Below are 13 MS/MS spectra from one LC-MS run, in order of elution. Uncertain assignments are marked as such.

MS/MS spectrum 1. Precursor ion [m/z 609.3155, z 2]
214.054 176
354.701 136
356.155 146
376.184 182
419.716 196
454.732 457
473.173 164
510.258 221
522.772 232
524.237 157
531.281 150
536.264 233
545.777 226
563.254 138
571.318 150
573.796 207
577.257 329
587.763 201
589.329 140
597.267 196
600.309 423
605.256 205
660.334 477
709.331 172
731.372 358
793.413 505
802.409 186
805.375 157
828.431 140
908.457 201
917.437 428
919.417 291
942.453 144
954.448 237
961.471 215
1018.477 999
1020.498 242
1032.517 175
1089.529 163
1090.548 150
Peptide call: no peptide assigned
Observed mass: 1216.616 Da

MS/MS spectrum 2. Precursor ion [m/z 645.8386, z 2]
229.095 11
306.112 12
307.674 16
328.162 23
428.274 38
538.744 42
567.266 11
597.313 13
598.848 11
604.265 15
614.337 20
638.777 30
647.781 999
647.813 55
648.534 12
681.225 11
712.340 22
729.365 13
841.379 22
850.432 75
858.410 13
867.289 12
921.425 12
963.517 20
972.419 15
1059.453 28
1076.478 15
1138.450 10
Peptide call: NNVIPNAHFHK
Est. probability: 0.60
Also possible: another sequence or form (0.40)
Observed mass: 1289.663 Da
Annotation:
y7+ 850.43
y8+ +I 963.52
b2+ +NN 229.10
b3+ +V 328.16

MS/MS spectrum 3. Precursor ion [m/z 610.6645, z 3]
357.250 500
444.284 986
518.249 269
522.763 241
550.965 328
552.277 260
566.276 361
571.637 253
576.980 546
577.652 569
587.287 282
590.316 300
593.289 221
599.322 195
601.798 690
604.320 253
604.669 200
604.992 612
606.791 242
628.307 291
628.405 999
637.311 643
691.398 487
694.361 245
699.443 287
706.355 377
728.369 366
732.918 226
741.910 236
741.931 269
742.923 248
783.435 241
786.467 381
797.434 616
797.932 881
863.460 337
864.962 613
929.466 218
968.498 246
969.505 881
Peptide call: TYTT(-18.01)ERPVNSAAISPLK
Est. probability: 0.55
Also possible: TYT(-18.01)TERPVNSAAISPLK (0.25); another sequence or form (0.20)
Observed mass: 1828.972 Da
Annotation under the best match:
y3+ +PLK 357.25
y4+ +S 444.28
y6+ +AI 628.41
y7+ +A 699.44
y8+ +S 786.47
y13++ 691.40
y14++ +T(-18.01) 732.92
y15++ +T 783.44
y16++ +Y 864.96
y16+++ 576.98
b9++ 522.76
b10++ +S 566.28
b11++ +A 601.80
b12++ +A 637.31
b11-NH3++ 593.29
b12-H2O++ 628.31
b14-H2O++ 728.37
precursor-H2O+++ 604.67
precursor-NH3+++ 604.99

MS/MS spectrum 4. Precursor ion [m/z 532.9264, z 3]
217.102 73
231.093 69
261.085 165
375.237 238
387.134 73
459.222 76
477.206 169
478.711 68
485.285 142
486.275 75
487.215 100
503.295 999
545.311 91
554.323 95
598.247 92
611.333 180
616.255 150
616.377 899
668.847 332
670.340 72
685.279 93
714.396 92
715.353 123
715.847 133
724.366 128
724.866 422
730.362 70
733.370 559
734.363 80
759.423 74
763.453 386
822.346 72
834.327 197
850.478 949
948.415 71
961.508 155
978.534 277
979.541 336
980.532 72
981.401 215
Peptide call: MEDDK(+57.02)SAFLQSIR
Est. probability: 0.35
Also possible: another sequence or form (0.65)
Observed mass: 1595.757 Da
Annotation:
y3+ +SIR 375.24
y4+ +Q 503.30
y5+ +L 616.38
y6+ +F 763.45
y10++ 611.33
y11++ +D 668.85
y12++ +E 733.37
b7+ 834.33
b8+ +F 981.40
y4-H2O+ 485.29
y4-NH3+ 486.28
y9-NH3++ 545.31
y12-H2O++ 724.37
y12-NH3++ 724.87
internal DK(+57.02)SA 459.22

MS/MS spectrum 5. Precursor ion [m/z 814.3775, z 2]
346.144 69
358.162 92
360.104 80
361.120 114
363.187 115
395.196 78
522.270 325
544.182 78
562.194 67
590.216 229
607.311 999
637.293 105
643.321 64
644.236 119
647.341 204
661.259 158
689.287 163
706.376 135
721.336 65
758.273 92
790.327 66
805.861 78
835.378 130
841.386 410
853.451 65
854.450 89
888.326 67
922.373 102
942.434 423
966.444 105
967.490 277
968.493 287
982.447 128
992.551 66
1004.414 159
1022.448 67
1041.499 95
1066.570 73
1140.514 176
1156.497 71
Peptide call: (+57.02)-TSDSNVNFVPFSEK
Est. probability: 0.30
Also possible: TSD(+57.02)SNVNFVPFSEK (0.05); another sequence or form (0.65)
Observed mass: 1626.740 Da
Annotation under the best match:
y3+ +SEK 363.19
y5+ +PF 607.31
y6+ +V 706.38
y7+ +F 853.45
y8+ +N 967.49
y9+ +V 1066.57
b9-NH3+ 1004.41
precursor-NH3++ 805.86
y8+ iso1 968.49

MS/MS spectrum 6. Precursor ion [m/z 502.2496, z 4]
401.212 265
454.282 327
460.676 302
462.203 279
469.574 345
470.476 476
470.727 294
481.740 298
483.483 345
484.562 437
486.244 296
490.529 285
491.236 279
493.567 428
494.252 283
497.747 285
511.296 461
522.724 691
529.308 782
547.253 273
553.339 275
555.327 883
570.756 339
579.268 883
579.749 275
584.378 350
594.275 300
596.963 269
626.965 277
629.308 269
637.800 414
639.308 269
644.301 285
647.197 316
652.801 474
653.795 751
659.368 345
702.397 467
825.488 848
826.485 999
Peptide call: RPLSTFFLFSQDERPK plus a calcium ion in place of two protons (+37.947 Da), site not determined
Est. probability: 0.40
Also possible: another sequence or form (0.60)
Observed mass: 2004.969 Da
Annotation:
y4+ 529.31
y8++ 522.72
y9++ +L 579.27
y10++ +F 652.80
y11+++ +F 484.56
y13+++ +ST 547.25
b4+ 454.28
b5+ +T 555.33
b6+ +F 702.40
y4-H2O+ 511.30
y9-NH3++ 570.76
y10-NH3++ 644.30
precursor-H2O++++ 497.75

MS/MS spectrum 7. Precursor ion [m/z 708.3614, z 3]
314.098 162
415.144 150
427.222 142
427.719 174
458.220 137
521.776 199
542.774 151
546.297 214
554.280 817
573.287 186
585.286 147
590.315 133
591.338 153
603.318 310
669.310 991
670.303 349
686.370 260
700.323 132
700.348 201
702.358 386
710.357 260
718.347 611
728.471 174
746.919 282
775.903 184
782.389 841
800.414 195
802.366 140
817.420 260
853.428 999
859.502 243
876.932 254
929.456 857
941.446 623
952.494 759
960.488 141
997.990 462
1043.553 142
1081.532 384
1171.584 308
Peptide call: KLESDINELEVALDH(+57.02)ANR
Est. probability: 0.70
Also possible: another sequence or form (0.30)
Observed mass: 2122.062 Da
Annotation:
y4+ 554.28
y5+ +D 669.31
y6+ +L 782.39
y7+ +A 853.43
y7++ 427.22
y8+ +V 952.49
y9+ +E 1081.53
y13++ 775.90
y15++ +SD 876.93
y16++ +E 941.45
y17++ +L 997.99
b5+ 573.29
b6+ +I 686.37
b7+ +N 800.41
b8+ +E 929.46
b9++ +L 521.78
b10+ +E 1171.58
y12-H2O++ 710.36
precursor-H2O+++ 702.36

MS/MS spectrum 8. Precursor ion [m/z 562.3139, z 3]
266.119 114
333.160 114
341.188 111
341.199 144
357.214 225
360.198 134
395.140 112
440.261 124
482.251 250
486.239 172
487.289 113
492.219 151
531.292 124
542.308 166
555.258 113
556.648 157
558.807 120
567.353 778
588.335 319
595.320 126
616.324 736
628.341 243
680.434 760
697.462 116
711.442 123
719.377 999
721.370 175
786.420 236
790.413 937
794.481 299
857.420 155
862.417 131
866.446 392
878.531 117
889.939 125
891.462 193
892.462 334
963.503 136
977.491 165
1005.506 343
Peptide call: KLDPLINTAMTT(-18.01)LGSK
Est. probability: 0.45
Also possible: KLDPLINTAMTTLGS(-18.01)K (0.30); KLDPLINTAMT(-18.01)TLGSK (0.10)
Observed mass: 1683.920 Da
Annotation under the best match:
y5+ 487.29
y6+ +T 588.34
y7+ +M 719.38
y7++ 360.20
y8+ +A 790.41
y9+ +T 891.46
y10+ +N 1005.51
b3+ +KLD 357.21
b5+ +PL 567.35
b6+ +I 680.43
b7+ +N 794.48
precursor-NH3+++ 556.65

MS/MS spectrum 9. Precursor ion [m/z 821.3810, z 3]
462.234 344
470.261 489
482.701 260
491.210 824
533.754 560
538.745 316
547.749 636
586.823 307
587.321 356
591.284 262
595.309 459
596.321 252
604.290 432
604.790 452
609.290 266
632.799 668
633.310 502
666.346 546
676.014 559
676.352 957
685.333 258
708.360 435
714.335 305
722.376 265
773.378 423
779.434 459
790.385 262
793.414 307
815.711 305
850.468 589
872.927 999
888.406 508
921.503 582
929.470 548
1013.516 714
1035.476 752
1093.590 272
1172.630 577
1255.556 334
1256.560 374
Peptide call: FLEHN(+0.98)DHSIIGYFDSDSHSLK
Est. probability: 0.80
Also possible: another sequence or form (0.20)
Observed mass: 2461.121 Da
Annotation:
y7+ 773.38
y8+ +D 888.41
y9+ +F 1035.48
y11+ +GY 1255.56
b8++ 491.21
b9++ +I 547.75
b10++ +I 604.29
b11++ +G 632.80
b12++ +Y 714.34
b9-H2O++ 538.75
precursor-NH3+++ 815.71
b10++ iso1 604.79
y11+ iso1 1256.56

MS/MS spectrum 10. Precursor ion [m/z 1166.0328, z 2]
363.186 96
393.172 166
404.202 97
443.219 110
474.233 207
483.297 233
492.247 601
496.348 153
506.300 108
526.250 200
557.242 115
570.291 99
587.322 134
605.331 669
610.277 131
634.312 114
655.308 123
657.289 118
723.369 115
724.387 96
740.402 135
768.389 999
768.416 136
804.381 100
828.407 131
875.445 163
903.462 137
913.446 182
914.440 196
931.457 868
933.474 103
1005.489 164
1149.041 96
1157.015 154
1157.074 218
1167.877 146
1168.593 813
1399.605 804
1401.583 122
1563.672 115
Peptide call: TYQVLFYP(+15.99)SDNSIEMYDTK with an M+1 precursor
Est. probability: 0.65
Also possible: TYQVLFYPSDNSIEM(+15.99)YDTK with an M+1 precursor (0.10); another sequence or form (0.25)
Observed mass: 2330.051 Da (M+1 peak)
Annotation under the best match:
y3+ +DTK 363.19
y4+ +Y 526.25
y5+ +M 657.29
b3+ +TYQ 393.17
b4+ +V 492.25
b5+ +L 605.33
b4-H2O+ 474.23
b5-H2O+ 587.32
precursor-NH3++ 1157.02

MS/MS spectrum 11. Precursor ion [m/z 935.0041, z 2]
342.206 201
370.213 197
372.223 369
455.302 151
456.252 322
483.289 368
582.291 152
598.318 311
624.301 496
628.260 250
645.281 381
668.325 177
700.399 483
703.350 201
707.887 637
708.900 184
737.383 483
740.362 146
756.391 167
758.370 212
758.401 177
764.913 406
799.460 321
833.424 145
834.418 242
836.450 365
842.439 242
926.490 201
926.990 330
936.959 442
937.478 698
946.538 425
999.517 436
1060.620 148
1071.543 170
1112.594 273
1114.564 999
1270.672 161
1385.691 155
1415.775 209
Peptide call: LAQGIDSALYVINEAYK with an M+1 precursor
Est. probability: 0.99
Also possible: none in contention
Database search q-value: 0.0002 | Observed mass: 1867.994 Da (M+1 peak) | Residues the ladder does not order: L1-A2, Q3-G4, S7-A8, N13-K17
Annotation:
y5+ 624.30
y6+ +I 737.38
y7+ +V 836.45
y8+ +Y 999.52
y9+ +L 1112.59
y11+ +SA 1270.67
y12+ +D 1385.69
y15++ +QGI 842.44
b4+ 370.21
b5+ +I 483.29
b6+ +D 598.32
b8+ +SA 756.39
y15-H2O++ 833.42
b7-NH3+ 668.33
b11-NH3+ 1114.56

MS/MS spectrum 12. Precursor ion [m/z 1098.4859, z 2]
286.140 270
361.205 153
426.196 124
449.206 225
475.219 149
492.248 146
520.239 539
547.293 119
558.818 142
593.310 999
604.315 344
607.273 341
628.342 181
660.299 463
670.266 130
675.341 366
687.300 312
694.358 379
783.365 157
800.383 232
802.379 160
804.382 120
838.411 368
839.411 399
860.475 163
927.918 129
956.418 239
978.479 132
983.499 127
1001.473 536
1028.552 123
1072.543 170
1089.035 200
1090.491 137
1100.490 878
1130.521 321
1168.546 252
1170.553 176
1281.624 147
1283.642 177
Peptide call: GDINLSADC(+57.02)MDYYAGWVDK with an M+3 precursor
Est. probability: 0.75
Also possible: GDIN(+0.98)LSADC(+57.02)MDYYAGWVDK with an M+2 precursor (0.15)
Observed mass: 2194.957 Da (M+3 peak)
Annotation under the best match:
y3+ +VDK 361.21
y4+ +W 547.29
y5+ +G 604.32
y6+ +A 675.34
y7+ +Y 838.41
y8+ +Y 1001.47
b3+ +GDI 286.14
y7+ iso1 839.41

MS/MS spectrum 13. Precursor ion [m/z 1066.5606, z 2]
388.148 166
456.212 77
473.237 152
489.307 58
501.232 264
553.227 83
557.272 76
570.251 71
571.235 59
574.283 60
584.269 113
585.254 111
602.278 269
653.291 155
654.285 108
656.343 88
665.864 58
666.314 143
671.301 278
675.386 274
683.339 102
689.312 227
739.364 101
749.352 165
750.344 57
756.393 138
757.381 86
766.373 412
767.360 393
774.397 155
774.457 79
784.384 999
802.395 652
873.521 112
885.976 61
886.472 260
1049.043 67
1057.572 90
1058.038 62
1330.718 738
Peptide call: GSNELISIPC(+57.02)SVVVWATGIK with an M+2 precursor
Est. probability: 0.90
Also possible: none in contention
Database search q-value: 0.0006 | Observed mass: 2131.107 Da (M+2 peak) | Residues the ladder does not order: G1-E4, I6-V12, A16-K20
Annotation:
y5+ 489.31
y6+ +W 675.39
y7+ +V 774.46
y8+ +V 873.52
b4+ 388.15
b5+ +L 501.23
b7-H2O+ 683.34
a5+ 473.24

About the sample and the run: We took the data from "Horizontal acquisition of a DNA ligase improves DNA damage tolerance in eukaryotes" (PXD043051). The specimen is from Adineta vaga. Bdelloid rotifer Adineta vaga was exposed to X-ray radiation and its soluble proteome was compared with non-irradiated animals at several times after irradiation. The aim was to find proteins induced by ionizing radiation, such as a horizontally acquired DNA ligase. Enzymatic digestion was performed using trypsin. The spectra were recorded on timsTOF Pro.